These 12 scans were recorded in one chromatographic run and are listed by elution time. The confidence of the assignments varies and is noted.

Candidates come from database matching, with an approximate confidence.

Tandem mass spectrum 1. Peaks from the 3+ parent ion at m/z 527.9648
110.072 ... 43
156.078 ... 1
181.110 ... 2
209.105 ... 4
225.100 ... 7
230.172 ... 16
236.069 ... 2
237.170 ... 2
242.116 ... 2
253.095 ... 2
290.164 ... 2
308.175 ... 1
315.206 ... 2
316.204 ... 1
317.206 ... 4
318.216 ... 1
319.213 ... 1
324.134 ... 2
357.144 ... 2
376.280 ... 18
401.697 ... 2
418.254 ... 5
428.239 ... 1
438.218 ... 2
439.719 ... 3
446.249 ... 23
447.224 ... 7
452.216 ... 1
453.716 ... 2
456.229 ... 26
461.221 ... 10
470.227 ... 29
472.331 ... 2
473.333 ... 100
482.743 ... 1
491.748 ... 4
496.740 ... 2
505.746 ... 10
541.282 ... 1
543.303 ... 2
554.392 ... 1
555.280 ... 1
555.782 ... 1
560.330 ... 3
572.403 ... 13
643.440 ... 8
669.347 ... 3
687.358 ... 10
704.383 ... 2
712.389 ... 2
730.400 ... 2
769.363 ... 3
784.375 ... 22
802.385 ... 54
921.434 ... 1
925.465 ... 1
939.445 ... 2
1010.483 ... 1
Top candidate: (tmt)-SEP(ox)QDHAVPK(tmt)
ID confidence: tentative, 60%
Peak annotations:
imm. H	110.072
internal HA-CO	181.110
internal HA	209.105
internal DH-CO	225.100
cleaved tag	230.172
y2²⁺	237.170
internal P(ox)Q	242.116
internal DH	253.095
internal HAV	308.175
b1	317.206
internal DHA	324.134
internal P(ox)QD	357.144
y1	376.280
a2	418.254
b2-H2O	428.239
b2	446.249
b6-H2O²⁺	461.221
b6²⁺	470.227
y2	473.333
b7-H2O²⁺	496.740
b7²⁺	505.746
b3-H2O	541.282
y3-H2O	554.392
b8²⁺	555.280
b8²⁺+i	555.782
y3	572.403
y4	643.440
b4-H2O	669.347
b4	687.358
b5-H2O	784.375
b5	802.385
b6-H2O	921.434
b6	939.445
b7	1010.483

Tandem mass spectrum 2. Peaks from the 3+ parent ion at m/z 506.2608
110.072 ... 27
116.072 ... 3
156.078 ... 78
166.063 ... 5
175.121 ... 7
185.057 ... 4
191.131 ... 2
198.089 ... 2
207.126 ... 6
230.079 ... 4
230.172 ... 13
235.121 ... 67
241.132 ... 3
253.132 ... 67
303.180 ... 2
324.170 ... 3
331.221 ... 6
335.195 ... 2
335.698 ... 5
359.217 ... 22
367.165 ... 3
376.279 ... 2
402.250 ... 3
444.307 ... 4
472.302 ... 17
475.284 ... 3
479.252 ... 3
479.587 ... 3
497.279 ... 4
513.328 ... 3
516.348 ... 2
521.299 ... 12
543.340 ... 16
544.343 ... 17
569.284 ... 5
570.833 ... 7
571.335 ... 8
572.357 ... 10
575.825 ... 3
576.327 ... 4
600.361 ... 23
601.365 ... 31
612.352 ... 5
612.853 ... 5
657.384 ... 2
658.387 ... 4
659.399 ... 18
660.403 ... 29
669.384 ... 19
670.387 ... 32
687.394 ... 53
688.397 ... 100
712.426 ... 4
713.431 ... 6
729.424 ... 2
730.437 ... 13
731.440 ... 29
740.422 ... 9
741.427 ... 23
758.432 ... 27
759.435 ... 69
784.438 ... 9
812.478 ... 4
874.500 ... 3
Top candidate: DNM(ox)VTRPDGLVQR
ID confidence: fairly confident, 85%
Peak annotations:
y1	175.121
b2	230.079
y2	303.180
y3	402.250
y9²⁺	521.299
y10²⁺	570.833
y10²⁺+i	571.335
y5	572.357
y7	784.438

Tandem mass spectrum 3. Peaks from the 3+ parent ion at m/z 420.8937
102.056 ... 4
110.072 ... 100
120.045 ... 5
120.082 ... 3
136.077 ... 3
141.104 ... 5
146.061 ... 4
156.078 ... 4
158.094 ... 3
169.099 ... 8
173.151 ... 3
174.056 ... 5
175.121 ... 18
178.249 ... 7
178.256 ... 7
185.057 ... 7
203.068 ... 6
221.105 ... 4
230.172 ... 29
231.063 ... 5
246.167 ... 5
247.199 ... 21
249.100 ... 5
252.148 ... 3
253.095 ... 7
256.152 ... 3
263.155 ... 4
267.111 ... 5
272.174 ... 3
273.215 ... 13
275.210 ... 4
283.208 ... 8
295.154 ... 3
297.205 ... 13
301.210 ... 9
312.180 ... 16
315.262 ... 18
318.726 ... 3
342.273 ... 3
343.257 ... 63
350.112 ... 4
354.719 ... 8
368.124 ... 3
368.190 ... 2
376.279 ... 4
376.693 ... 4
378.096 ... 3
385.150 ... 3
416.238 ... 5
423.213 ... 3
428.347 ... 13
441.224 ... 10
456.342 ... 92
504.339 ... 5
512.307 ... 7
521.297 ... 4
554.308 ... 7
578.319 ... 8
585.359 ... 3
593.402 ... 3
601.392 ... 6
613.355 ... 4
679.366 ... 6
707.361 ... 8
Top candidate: (tmt)-W(kyn)TGEIEHR
ID confidence: fairly confident, 90%
Peak annotations:
imm. E	102.056
imm. H	110.072
y1-NH3	158.094
y1	175.121
cleaved tag	230.172
y2-NH3	295.154
y2	312.180
y3-H2O	423.213
y3	441.224
b2	521.297
y4	554.308
b3	578.319
a4	679.366
b4	707.361

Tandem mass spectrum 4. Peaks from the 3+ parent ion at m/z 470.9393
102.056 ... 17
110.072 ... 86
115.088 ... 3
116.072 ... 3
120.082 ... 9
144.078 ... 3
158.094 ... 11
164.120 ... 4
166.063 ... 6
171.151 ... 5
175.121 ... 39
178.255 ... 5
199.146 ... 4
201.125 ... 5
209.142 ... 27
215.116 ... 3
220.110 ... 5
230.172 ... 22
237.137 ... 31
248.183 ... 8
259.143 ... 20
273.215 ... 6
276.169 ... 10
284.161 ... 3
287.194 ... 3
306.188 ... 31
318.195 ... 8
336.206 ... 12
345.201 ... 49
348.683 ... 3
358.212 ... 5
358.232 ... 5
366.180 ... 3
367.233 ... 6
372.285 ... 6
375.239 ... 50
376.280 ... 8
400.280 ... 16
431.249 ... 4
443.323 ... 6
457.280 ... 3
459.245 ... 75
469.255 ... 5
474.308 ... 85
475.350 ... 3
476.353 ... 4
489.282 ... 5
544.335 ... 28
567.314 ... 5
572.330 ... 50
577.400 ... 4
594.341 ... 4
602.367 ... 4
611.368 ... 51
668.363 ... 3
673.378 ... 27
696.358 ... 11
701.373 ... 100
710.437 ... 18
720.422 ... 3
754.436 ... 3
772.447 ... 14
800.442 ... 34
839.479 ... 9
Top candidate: (tmt)-N(deam)NLEVHVVTR
ID confidence: confident, 98%
Peak annotations:
imm. E	102.056
imm. H	110.072
y1-NH3	158.094
internal VV-CO	171.151
y1	175.121
internal VV	199.146
internal VT	201.125
internal VH-CO	209.142
cleaved tag	230.172
internal VH	237.137
y2-NH3	259.143
y2	276.169
y5²⁺	306.188
y8³⁺	318.195
internal VHV	336.206
b1	345.201
y3-NH3	358.212
internal EVH	366.180
y3	375.239
a2	431.249
y4-NH3	457.280
b2	459.245
b6²⁺	469.255
y4	474.308
a3	544.335
b3	572.330
y5-NH3	594.341
y5	611.368
a4	673.378
b4	701.373
y6	710.437
a5	772.447
b5	800.442
y7	839.479

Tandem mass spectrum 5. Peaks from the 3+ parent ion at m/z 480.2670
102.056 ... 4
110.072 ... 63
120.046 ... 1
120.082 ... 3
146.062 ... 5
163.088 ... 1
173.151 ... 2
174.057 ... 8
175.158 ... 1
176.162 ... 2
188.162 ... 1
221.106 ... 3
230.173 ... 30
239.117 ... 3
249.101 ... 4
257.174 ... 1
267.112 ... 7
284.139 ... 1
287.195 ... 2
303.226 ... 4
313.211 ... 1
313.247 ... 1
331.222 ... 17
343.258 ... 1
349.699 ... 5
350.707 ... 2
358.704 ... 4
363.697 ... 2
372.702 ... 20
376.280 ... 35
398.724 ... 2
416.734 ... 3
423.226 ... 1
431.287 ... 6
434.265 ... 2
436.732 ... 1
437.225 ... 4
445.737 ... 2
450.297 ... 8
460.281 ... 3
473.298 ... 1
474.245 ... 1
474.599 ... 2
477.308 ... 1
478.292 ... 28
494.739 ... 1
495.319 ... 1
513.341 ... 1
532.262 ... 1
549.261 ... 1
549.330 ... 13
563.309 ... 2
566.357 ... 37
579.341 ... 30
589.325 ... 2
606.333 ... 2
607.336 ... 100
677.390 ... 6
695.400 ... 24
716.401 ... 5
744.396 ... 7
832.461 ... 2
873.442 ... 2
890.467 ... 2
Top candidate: (tmt)-TFEHEW(kyn)K(tmt)
ID confidence: fairly confident, 90%
Peak annotations:
imm. E	102.056
imm. H	110.072
imm. F	120.082
cleaved tag	230.173
internal EH-CO	239.117
internal EH-H2O	249.101
internal EH	267.112
a1	303.226
b1	331.222
b4-H2O²⁺	363.697
b4²⁺	372.702
y1	376.280
y4²⁺	416.734
b5²⁺	437.225
a2	450.297
b2-H2O	460.281
b2	478.292
b6²⁺	532.262
y2-NH3	549.330
y2	566.357
a3	579.341
b3-H2O	589.325
b3	607.336
y3-H2O	677.390
y3	695.400
a4	716.401
b4	744.396
y4	832.461
b5	873.442

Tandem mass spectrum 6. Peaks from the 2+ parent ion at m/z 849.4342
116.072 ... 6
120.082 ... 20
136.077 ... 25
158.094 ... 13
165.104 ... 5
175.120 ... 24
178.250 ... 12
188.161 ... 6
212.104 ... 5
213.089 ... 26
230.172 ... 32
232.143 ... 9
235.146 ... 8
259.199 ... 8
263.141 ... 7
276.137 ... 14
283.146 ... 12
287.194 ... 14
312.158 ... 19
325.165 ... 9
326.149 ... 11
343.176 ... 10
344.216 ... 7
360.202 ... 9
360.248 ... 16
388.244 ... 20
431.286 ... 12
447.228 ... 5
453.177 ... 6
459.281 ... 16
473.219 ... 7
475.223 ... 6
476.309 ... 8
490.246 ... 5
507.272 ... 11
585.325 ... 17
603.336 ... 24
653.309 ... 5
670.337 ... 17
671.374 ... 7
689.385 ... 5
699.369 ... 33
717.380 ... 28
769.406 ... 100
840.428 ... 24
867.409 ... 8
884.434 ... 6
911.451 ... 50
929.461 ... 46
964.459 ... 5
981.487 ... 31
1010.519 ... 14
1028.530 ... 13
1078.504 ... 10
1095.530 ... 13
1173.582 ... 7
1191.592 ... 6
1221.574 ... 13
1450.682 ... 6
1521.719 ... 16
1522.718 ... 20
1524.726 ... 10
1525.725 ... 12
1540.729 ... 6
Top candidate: no confident match

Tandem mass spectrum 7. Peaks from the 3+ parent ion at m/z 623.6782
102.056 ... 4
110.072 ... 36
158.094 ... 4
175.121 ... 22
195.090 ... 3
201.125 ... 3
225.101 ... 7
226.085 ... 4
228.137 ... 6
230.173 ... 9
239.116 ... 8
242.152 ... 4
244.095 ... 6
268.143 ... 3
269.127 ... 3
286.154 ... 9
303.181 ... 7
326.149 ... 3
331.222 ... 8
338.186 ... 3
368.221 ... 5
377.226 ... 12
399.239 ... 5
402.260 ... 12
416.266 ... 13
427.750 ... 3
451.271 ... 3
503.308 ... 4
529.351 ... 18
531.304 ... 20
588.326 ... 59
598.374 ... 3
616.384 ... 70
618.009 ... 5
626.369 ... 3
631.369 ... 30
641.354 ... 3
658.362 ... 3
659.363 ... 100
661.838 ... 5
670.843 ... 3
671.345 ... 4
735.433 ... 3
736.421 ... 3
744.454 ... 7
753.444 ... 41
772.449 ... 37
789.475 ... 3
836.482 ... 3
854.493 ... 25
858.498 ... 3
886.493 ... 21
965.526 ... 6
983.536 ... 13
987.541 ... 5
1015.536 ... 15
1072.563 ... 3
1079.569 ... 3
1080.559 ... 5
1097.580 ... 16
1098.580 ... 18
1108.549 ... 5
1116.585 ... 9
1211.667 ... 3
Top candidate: (tmt)-TAEGALNETHSILQR
ID confidence: confident, 99%
Peak annotations:
imm. E	102.056
imm. H	110.072
y1-NH3	158.094
y1	175.121
internal SI	201.125
internal HS	225.101
internal NE-H2O	226.085
internal LN	228.137
cleaved tag	230.173
internal TH	239.116
internal LQ	242.152
internal NE	244.095
y2-NH3	286.154
y2	303.181
internal THS	326.149
b1	331.222
internal HSI	338.186
y6-H2O²⁺	368.221
y6²⁺	377.226
y3-NH3	399.239
b2	402.260
y3	416.266
y7²⁺	427.750
internal HSIL	451.271
a3	503.308
y4	529.351
b3	531.304
b4	588.326
y5-H2O	598.374
y5	616.384
precursor-NH3³⁺	618.009
a5	631.369
y11²⁺	641.354
b5	659.363
b11-H2O²⁺	661.838
b11²⁺	670.843
b11²⁺+i	671.345
y6-H2O	735.433
y6-NH3	736.421
a6	744.454
y6	753.444
b6	772.449
y7-H2O	836.482
y7	854.493
a7	858.498
b7	886.493
y8-H2O	965.526
y8	983.536
a8	987.541
b8	1015.536
y9-H2O	1079.569
y9-NH3	1080.559
y9	1097.580
b9-H2O	1098.580
b9	1116.585

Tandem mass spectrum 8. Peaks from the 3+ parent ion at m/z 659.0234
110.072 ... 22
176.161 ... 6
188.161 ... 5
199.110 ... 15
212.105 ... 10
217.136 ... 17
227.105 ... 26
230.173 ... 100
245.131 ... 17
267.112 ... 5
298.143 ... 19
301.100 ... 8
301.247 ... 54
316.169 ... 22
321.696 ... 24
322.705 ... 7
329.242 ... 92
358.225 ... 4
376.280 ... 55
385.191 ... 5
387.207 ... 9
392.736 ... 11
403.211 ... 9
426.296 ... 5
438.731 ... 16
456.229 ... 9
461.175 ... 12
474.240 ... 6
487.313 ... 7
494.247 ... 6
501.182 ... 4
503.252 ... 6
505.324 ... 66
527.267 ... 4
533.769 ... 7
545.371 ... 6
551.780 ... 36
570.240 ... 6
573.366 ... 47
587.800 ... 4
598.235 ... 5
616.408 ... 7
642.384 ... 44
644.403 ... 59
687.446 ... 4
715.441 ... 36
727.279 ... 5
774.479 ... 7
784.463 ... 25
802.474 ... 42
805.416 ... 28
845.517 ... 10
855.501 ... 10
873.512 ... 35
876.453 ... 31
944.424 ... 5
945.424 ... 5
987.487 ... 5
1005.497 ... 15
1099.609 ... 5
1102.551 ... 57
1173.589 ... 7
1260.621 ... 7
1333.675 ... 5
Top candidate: (tmt)-VPFAASAPEAM(diox)HEK(tmt)
ID confidence: fairly confident, 90%
Peak annotations:
imm. H	110.072
internal PE-CO	199.110
internal PF-CO	217.136
internal PE	227.105
cleaved tag	230.173
internal PF	245.131
internal HE	267.112
internal APE	298.143
internal M(diox)H	301.100
a1	301.247
internal PFA	316.169
y3²⁺	321.696
b1	329.242
y1	376.280
internal PFAA	387.207
y4²⁺	403.211
b2	426.296
y5²⁺	438.731
internal PEAM(diox)	461.175
internal PFAAS	474.240
y2-H2O	487.313
y6-H2O²⁺	494.247
internal EAM(diox)H	501.182
y6²⁺	503.252
y2	505.324
a3	545.371
y7²⁺	551.780
b3	573.366
internal PEAM(diox)H	598.235
a4	616.408
y3	642.384
b4	644.403
a5	687.446
b5	715.441
internal PEAM(diox)HE	727.279
a6	774.479
b6-H2O	784.463
b6	802.474
y4	805.416
a7	845.517
b7-H2O	855.501
b7	873.512
y5	876.453
y6-H2O	987.487
y6	1005.497
b9	1099.609
y7	1102.551
y8	1173.589
y9	1260.621
b11	1333.675

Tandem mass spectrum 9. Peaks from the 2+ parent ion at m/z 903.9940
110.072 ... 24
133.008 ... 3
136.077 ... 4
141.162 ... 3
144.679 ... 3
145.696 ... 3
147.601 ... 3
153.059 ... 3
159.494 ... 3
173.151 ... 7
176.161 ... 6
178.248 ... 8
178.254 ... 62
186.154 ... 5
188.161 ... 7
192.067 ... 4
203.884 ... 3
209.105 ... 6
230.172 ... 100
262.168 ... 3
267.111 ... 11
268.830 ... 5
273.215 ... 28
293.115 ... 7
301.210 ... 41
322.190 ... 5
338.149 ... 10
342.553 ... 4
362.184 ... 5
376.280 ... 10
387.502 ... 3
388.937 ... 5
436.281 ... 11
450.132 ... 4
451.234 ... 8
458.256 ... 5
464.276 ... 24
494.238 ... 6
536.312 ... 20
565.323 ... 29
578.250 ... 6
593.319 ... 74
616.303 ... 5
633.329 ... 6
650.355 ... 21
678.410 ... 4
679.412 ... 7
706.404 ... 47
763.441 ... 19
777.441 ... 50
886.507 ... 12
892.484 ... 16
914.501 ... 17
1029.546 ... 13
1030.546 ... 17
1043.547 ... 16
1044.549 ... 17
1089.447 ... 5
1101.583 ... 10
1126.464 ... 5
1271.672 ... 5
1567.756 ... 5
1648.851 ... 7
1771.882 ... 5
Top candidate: (tmt)-AYELAHELNC(cam)K(tmt) at M+1
ID confidence: confident, 99%
Peak annotations:
imm. H	110.072
imm. Y	136.077
internal AH	209.105
cleaved tag	230.172
internal HE	267.111
a1	273.215
internal YE	293.115
b1	301.210
internal LAH	322.190
internal AHE	338.149
y1	376.280
a2	436.281
internal ELAH	451.234
b2	464.276
internal HELN	494.238
y2	536.312
a3	565.323
b3	593.319
y3-NH3	633.329
y3	650.355
a4	678.410
a4+i	679.412
b4	706.404
y4	763.441
b5	777.441
a6	886.507
y5	892.484
b6	914.501
y6	1029.546
y6+i	1030.546
b7	1043.547
b7+i	1044.549

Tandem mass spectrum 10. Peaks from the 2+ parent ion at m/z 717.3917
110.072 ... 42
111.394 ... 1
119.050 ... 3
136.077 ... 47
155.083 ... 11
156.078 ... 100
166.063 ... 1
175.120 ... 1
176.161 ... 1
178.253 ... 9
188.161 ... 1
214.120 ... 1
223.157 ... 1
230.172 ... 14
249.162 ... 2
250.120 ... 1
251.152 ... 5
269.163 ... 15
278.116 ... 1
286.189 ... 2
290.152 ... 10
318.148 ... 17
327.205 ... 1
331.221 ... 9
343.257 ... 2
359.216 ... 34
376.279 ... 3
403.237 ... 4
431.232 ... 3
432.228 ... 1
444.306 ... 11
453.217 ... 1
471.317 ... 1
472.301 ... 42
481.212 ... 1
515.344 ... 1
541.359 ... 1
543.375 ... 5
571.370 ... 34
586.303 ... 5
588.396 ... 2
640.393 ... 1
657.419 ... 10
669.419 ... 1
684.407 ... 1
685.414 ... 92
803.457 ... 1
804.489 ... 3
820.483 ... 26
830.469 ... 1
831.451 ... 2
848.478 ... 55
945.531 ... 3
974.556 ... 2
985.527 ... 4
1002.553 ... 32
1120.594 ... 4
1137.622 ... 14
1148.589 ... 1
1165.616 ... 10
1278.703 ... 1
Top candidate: (tmt)-EIVNYPGYIH
ID confidence: confident, 99%
Peak annotations:
imm. H	110.072
imm. Y	136.077
internal PG	155.083
y1	156.078
internal VN	214.120
cleaved tag	230.172
internal NY-CO	250.120
y2-H2O	251.152
y2	269.163
internal NY	278.116
internal YPG	318.148
internal IVN	327.205
a1	331.221
b1	359.216
internal PGYI	431.232
y3	432.228
a2	444.306
b2	472.301
internal YPGY	481.212
a3	543.375
b3	571.370
y5	586.303
a4	657.419
b4	685.414
a5	820.483
b5-H2O	830.469
b5-NH3	831.451
b5	848.478
b6	945.531
a7	974.556
b7-NH3	985.527
b7	1002.553
a8	1137.622
b8-NH3	1148.589
b8	1165.616
b9	1278.703

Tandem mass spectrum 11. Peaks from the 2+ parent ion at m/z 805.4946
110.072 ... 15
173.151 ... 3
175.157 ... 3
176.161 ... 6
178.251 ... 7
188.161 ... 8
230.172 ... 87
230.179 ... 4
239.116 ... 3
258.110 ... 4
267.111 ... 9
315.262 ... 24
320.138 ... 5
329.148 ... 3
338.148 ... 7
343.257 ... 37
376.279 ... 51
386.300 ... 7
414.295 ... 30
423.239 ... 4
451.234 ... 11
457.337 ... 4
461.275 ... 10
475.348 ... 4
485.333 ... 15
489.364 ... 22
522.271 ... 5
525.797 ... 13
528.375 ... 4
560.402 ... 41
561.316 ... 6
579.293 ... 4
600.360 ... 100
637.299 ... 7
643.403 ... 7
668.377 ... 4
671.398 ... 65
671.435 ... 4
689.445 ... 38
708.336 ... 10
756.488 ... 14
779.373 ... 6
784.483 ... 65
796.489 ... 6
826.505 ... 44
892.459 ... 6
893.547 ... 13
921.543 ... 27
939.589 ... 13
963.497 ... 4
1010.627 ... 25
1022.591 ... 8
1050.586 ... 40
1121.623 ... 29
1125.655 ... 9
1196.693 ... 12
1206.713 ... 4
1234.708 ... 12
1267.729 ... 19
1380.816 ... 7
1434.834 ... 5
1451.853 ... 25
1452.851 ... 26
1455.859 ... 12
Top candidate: (tmt)-LAADALHEAIK(tmt)
ID confidence: confident, 99%
Peak annotations:
imm. H	110.072
cleaved tag	230.172
internal HE-CO	239.116
internal AAD	258.110
internal HE	267.111
a1	315.262
internal HEA-H2O	320.138
internal AADA	329.148
internal HEA	338.148
b1	343.257
y1	376.279
a2	386.300
b2	414.295
internal ALHE	451.234
a3	457.337
b7²⁺	461.275
b3	485.333
y2	489.364
b8²⁺	525.797
y3	560.402
b9²⁺	561.316
b4	600.360
a5	643.403
b5	671.398
y4-H2O	671.435
y4	689.445
a6	756.488
b6	784.483
precursor-H2O²⁺	796.489
y5	826.505
a7	893.547
b7	921.543
y6	939.589
y7	1010.627
a8	1022.591
b8	1050.586
b9	1121.623
y8	1125.655
y9	1196.693
a10	1206.713
b10	1234.708
y10	1267.729

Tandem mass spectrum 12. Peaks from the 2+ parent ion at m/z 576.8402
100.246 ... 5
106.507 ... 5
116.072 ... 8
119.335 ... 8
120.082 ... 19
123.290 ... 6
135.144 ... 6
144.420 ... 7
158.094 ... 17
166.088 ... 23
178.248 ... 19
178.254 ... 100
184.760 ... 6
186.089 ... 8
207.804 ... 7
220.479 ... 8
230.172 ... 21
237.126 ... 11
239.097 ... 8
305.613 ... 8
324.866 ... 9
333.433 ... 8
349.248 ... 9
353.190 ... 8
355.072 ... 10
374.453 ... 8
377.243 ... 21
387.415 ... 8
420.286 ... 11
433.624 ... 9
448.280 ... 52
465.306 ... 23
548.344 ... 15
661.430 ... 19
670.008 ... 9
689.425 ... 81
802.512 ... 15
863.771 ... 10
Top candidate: (tmt)-FAQILNAF
ID confidence: confident, 99%
Peak annotations:
imm. F	120.082
internal NA-CO	158.094
y1	166.088
internal NA	186.089
cleaved tag	230.172
y2	237.126
a1	349.248
b1	377.243
a2	420.286
b2	448.280
a3	548.344
a4	661.430
b4	689.425
b5	802.512

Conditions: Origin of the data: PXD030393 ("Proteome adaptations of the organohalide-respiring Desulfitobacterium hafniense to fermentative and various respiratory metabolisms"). The sample was sourced from Desulfitobacterium hafniense DCB-2. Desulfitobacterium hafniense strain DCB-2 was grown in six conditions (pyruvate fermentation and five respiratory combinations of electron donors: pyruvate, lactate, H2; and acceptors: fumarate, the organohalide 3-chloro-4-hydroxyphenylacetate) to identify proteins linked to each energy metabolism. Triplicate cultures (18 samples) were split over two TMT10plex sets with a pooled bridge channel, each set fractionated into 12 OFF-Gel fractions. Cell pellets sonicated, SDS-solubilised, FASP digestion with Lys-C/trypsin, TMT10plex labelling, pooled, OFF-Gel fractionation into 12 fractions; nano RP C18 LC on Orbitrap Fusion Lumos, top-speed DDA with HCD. Recorded for this sample: strain: DCB-2; material: cells; extract: OFF-Gel peptide fraction; fraction: 05. Protein digestion was performed with trypsin. These are HCD spectra acquired on Orbitrap Fusion Lumos.